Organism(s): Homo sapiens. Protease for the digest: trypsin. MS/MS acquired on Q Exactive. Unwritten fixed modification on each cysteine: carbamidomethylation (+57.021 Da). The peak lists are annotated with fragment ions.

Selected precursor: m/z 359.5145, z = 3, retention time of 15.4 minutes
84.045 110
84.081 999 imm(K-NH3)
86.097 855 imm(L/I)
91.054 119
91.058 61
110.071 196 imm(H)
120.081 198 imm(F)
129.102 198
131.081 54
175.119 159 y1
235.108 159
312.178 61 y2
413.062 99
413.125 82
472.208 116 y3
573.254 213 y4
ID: KDFLTCHR, very high, 99%
Mods: only the fixed ones; Precursor mass error: -1.5 ppm; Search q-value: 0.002; Source protein: CD177 antigen (CD177, Q8N6Q3); Protein's organism: Homo sapiens; Precursor neutral mass: 1075.522 Da; Residues whose order the peaks leave open: K1-L4